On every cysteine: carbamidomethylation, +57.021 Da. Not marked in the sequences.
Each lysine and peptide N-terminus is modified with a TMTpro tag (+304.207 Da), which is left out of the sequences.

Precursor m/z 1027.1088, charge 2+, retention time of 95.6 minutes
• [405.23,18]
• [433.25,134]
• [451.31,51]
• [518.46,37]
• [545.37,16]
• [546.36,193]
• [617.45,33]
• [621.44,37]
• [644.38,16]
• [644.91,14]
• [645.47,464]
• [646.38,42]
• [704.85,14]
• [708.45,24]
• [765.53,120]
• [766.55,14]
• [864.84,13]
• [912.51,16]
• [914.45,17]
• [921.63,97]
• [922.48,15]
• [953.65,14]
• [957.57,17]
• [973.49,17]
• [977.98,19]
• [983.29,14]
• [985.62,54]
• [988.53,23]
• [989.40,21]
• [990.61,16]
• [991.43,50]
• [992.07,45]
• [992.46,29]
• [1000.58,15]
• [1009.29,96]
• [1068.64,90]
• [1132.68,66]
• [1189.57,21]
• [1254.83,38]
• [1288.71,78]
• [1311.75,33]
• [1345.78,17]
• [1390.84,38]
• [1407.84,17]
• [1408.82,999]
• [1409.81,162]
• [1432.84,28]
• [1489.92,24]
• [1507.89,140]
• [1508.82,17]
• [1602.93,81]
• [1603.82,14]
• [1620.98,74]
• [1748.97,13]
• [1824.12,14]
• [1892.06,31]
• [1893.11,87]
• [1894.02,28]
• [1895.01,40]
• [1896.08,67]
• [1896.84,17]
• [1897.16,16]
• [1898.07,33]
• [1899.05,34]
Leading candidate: QIVPGWFGVGSGLK
Chance of being right: 0.99
Modifications: only the fixed ones
Formula: C85[13C]14H155N19[15N]4O23
Protein match: Phosphoenolpyruvate carboxylase (ppc, A0A291Q9V6)
Measured neutral mass: 2052.203 Da
Stretches of unproven order: G12-L13
Explained peaks: y1 451.31, y3 621.44, y4 708.45, y5 765.53, y7 921.63, y8 1068.64, y9 1254.83, y10 1311.75, y11 1408.82, y12 1507.89, y13 1620.98, b1 433.25, b2 546.36, b3 645.47, b6 985.62, b7 1132.68, b8 1189.57, b9 1288.71, b10 1345.78, b11 1432.84, b13 1602.93, y11-H2O 1390.84, a2 518.46, a3 617.45, b3 iso1 646.38, y5 iso1 766.55, y7 iso1 922.48, y11 iso1 1409.81, y12 iso1 1508.82, b13 iso1 1603.82

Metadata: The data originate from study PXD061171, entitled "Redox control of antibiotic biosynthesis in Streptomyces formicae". Sample species: Streptomyces formicae. Experimental condition: material: whole-cell biomass; medium: SFM agar; time: 5 days growth. The digesting enzyme was trypsin. The peptide ions were fragmented by CID; the mass spectrometer was Orbitrap Eclipse. MS2 resolution: low (0.5 m/z tolerance).